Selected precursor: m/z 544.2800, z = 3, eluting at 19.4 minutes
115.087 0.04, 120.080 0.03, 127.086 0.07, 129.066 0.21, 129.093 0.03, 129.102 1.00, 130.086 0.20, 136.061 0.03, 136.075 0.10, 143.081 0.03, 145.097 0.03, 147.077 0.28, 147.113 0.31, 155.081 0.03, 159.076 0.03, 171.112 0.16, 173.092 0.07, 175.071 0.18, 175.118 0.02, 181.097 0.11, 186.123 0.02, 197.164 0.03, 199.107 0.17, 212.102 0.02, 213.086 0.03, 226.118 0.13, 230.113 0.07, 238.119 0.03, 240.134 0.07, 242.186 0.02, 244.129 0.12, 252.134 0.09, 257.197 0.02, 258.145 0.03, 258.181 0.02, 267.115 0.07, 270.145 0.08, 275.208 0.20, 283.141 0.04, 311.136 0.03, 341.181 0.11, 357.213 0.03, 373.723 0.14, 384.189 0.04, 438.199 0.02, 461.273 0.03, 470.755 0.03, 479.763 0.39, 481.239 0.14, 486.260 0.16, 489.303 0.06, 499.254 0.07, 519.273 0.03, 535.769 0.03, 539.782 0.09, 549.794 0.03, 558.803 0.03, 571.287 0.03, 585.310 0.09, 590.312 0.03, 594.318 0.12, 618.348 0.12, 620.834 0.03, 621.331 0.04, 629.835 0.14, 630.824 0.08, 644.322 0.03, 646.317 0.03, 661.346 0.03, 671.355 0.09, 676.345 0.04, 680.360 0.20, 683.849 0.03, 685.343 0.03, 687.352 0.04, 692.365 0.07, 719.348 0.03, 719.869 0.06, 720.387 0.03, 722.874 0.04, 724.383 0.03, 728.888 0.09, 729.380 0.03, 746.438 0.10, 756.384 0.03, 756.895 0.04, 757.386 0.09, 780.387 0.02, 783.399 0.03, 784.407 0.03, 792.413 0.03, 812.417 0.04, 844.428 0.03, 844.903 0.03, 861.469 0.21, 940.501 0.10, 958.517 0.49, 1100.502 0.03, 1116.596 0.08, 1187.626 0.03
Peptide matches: {"SSPTAAGTPN(+0.98)KETAGLK": 0.99}
Modified residues: deamidation on N10
Error: -1.7 ppm
Matched intensity: 73%
Residues the ladder does not order: G7-T8, T13-L16
Assignments: 147.113 y1, 489.303 y5, 618.348 y6, 746.438 y7, 373.723 y7^2, 861.469 y8, 958.517 y9, 479.763 y9^2, 1116.596 y11, 558.803 y11^2, 1187.626 y12, 594.318 y12^2, 629.835 y13^2, 680.360 y14^2, 728.888 y15^2, 486.260 y15^3, 175.071 b2, 129.102 y1-H2O, 130.086 y1-NH3, 242.186 y2-H2O, 940.501 y9-H2O, 470.755 y9-H2O^2, 549.794 y11-H2O^2, 585.310 y12-H2O^2, 620.834 y13-H2O^2, 671.355 y14-H2O^2, 147.077 a2, 244.129 a3, 115.087 AA-CO internal, 129.066 AG internal, 143.081 AA internal, 145.097 TA-CO internal, 155.081 TA-H2O internal, 159.076 GT internal, 171.112 GL internal, 173.092 TA internal, 181.097 PT-H2O internal, 199.107 PT internal, 212.102 AGT-H2O internal, 213.086 PN(+0.98) internal, 230.113 AGT internal, 240.134 KE-H2O internal, 252.134 PTA-H2O internal, 258.145 KE internal, 270.145 PTA internal, 341.181 PN(+0.98)K internal, 499.254 PTAAGT internal, 621.331 y13-H2O^2 13C

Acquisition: The sample derives from Homo sapiens. Experimental condition: material: saphenous vein tissue; clinical group: varicose vein; extract: 4 M guanidine hydrochloride extract. Fragmentation: HCD.